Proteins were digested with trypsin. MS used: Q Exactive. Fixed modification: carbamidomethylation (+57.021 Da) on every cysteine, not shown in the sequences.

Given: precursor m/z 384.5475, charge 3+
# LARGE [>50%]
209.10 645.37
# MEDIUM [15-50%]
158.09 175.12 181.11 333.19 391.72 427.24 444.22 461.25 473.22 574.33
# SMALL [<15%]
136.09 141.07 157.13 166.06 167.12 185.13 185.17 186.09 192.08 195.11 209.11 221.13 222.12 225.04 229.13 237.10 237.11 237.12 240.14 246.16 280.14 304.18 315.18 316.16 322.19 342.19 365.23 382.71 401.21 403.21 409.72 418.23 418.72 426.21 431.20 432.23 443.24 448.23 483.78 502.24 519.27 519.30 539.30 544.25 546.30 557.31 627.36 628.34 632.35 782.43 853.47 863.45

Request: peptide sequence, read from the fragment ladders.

The uncharged mass of the precursor at m/z 384.5475 (3+) is 1150.621 Da.

y-ion ladder, read starting at the C-terminus, from H2O plus a proton (19.018):
y1 175.12: +156.10 = R
y2 246.16: +71.04 = A
y3 333.19: +87.03 = S
y4 461.25: +128.06 = Q
y5 574.33: +113.08 = L/I
y6 645.37: +71.04 = A
y7 782.43: +137.06 = H
y8 853.47: +71.04 = A
Intact peptide (MH+) less the final y ion: 298.16 = a gap that this step does not resolve

Sequence with mass gaps: <298.16>AHALQSAR. Leu and Ile weigh the same, so both are written L.

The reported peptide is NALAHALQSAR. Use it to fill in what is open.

298.16 = NAL (calculated 298.164)
The peptide's calculated mass is 1150.621 Da.

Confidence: almost certain, 99%
Fragment annotation:
157.13: int. AL-CO
158.09: a2
175.12: y1
181.11: int. AH-CO
185.13: int. AL
186.09: b2
209.10: int. AH
222.12: y4-H2O++
229.13: y2-NH3
246.16: y2
280.14: int. AHA
315.18: y3-H2O
316.16: y3-NH3
322.19: int. LAH
333.19: y3
382.71: y7-H2O++
391.72: y7++
418.23: y8-H2O++
418.72: y8-NH3++
427.24: y8++
443.24: y4-H2O
444.22: y4-NH3
461.25: y4
483.78: y9++
519.30: y10++
557.31: y5-NH3
574.33: y5
627.36: y6-H2O
628.34: y6-NH3
645.37: y6
782.43: y7
853.47: y8